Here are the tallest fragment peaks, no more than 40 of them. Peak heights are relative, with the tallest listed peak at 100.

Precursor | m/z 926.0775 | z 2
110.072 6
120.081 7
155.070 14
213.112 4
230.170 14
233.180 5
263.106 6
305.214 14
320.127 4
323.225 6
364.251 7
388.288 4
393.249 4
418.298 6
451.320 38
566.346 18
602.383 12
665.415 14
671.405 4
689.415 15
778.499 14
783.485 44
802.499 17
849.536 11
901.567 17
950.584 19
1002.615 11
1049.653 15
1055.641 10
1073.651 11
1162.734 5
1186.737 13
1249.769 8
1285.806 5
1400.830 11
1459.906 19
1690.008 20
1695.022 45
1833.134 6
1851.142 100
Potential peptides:
1. (+304.21)-SPLSIVTALVDK(+304.21) 0.99
Intensity explained: 68% | Protein's organism: Python bivittatus | Order not shown by the fragments: P2-L3
Identified fragments: 305.214 tag ion, 364.251 a1, 451.320 y1, 566.346 y2, 602.383 b3, 665.415 y3, 671.405 b4-18, 689.415 b4, 778.499 y4, 802.499 b5, 849.536 y5, 901.567 b6, 950.584 y6, 1002.615 b7, 1049.653 y7, 1055.641 b8-18, 1073.651 b8, 1162.734 y8, 1186.737 b9, 1249.769 y9, 1285.806 b10, 1400.830 b11, 1459.906 y11, 1851.142 prec

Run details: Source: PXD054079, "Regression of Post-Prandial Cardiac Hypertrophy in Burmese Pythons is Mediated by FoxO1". Biological source: Python bivittatus. Conditions of this sample: material: heart ventricle tissue; mixed: pooled feeding timepoints (TMT multiplex). Proteolysis was carried out with trypsin. Measured on Q Exactive HF-X. The peak lists were processed by MaxQuant, which moves fragments of known charge to their 1+ m/z.